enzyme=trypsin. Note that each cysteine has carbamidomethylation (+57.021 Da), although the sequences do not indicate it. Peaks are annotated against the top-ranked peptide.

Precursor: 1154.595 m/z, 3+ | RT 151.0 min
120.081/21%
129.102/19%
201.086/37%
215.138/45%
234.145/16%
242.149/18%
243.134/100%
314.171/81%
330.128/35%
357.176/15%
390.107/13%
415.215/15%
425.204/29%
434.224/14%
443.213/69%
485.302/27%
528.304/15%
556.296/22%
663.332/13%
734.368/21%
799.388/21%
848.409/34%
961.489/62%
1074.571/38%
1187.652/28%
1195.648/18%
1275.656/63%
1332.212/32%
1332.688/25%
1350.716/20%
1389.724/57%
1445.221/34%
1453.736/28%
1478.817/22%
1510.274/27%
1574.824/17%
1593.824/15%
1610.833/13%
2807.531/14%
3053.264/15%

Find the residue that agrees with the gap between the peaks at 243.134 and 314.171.
Observed 71.037, residue mass 71.037, matched to alanine (A).

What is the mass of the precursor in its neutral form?
Applying (m/z − 1.00728) × 3 yields 3460.763 Da.

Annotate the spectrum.
y2 +SK at 234.145, y4 +AE at 434.224, y6 +TQ at 663.332, y7 +A at 734.368, y8 +N at 848.409, y9 +L at 961.489, y10 +I at 1074.571, y11 +L at 1187.652, y12 +Y at 1350.716, y13 +K at 1478.817, y14 +D at 1593.824, y21 2+ at 1195.648, y22 2+ +C at 1275.656, y23 2+ +I at 1332.212, y24 2+ +D at 1389.724, y25 2+ +Q at 1453.736, y26 2+ +L at 1510.274, y27 2+ +E at 1574.824, b2 +IE at 243.134, b3 +A at 314.171, b4 +E at 443.213, b5 +L at 556.296, b7 +QD at 799.388, y1-H2O at 129.102, y25-NH3 2+ at 1445.221, b4-H2O at 425.204, a2 at 215.138, a4 at 415.215, a5 at 528.304, int. EA at 201.086, int. LQ at 242.149, int. EAE at 330.128, int. LQD at 357.176, int. CND at 390.107

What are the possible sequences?
IEAELQDICNDVLELLDKYLILNATQAESK
Estimated confidence: 99%

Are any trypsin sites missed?
Missed after K18; count 1.

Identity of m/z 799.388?
The ion at m/z 799.388 is b7, corresponding to the first 7 residues (IEAELQD), charge 1+.